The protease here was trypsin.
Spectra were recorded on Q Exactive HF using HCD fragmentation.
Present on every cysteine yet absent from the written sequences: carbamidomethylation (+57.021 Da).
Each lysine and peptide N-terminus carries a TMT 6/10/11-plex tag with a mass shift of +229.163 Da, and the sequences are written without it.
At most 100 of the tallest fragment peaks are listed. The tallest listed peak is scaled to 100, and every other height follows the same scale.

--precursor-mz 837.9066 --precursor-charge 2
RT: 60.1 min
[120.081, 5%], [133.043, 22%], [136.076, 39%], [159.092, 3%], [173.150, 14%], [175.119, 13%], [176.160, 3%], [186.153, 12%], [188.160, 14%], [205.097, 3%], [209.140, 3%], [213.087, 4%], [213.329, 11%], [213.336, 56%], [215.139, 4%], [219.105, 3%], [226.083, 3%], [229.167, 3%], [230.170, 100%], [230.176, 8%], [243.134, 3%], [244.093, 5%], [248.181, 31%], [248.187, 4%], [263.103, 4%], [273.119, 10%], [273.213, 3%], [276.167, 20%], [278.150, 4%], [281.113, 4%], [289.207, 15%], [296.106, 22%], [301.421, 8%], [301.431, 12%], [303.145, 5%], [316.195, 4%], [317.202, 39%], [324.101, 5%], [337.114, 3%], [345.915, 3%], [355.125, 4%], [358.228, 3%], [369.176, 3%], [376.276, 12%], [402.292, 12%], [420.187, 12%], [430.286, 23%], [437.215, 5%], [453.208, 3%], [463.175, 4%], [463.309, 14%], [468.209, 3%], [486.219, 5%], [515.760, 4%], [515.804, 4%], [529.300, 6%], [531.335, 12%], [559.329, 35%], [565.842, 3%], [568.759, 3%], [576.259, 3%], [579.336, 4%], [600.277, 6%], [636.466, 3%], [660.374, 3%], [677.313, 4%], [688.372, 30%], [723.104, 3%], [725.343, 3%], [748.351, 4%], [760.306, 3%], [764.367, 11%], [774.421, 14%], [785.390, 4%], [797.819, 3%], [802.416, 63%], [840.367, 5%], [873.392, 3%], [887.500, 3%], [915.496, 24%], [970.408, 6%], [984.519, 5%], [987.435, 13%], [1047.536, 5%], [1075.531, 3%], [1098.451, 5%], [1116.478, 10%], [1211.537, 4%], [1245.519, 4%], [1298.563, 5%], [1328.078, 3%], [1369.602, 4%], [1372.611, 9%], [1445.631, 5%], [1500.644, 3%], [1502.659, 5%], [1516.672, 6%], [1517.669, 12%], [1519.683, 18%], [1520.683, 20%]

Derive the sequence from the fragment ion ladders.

Precursor (2+) at m/z 837.9066: neutral mass 1673.799 Da.

Start at 19.018 (water plus a proton) and follow the y series from the C-terminus:
y2 281.113: +262.095 = tentatively D + F, or M + M, order unknown
y3 437.215: +156.102 = R
y4 600.277: +163.062 = Y
y5 760.306: +160.029 = C(+57.02)
y6 873.392: +113.086 = L/I
y7 987.435: +114.043 = N
y8 1116.478: +129.043 = E
y9 1245.519: +129.041 = E
MH+ minus the last y ion: 429.29 = tentatively L/I + S, or T + V, after taking off the terminal +229.16, order unknown

b series, read from the N-terminus, beginning at a proton (1.007):
b1 317.202: +316.195 = S with the terminal +229.16
b2 430.286: +113.084 = L/I
b3 559.329: +129.043 = E
b4 688.372: +129.043 = E
b5 802.416: +114.044 = N
b6 915.496: +113.080 = L/I
b7 1075.531: +160.035 = C(+57.02)

These steps get as far as SLEENLCYR(262.095 Da), leaving the gaps open. I and L are not distinguished.

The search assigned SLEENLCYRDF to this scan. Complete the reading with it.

262.095 = DF (calculated 262.095)
Peptide mass: 1673.792 Da (calculated).

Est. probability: 0.99
Assignments:
| m/z | ion |
|---|---|
| 120.081 | imm F |
| 133.043 | imm C(cam) |
| 136.076 | imm Y |
| 230.170 | cleaved tag |
| 263.103 | y2-H2O |
| 281.113 | y2 |
| 289.207 | a1 |
| 317.202 | b1 |
| 402.292 | a2 |
| 420.187 | y3-NH3 |
| 430.286 | b2 |
| 437.215 | y3 |
| 486.219 | int(LEEN) |
| 531.335 | a3 |
| 559.329 | b3 |
| 600.277 | y4 |
| 660.374 | a4 |
| 688.372 | b4 |
| 760.306 | y5 |
| 774.421 | a5 |
| 785.390 | b5-NH3 |
| 802.416 | b5 |
| 873.392 | y6 |
| 887.500 | a6 |
| 915.496 | b6 |
| 970.408 | y7-NH3 |
| 987.435 | y7 |
| 1047.536 | a7 |
| 1075.531 | b7 |
| 1116.478 | y8 |
| 1245.519 | y9 |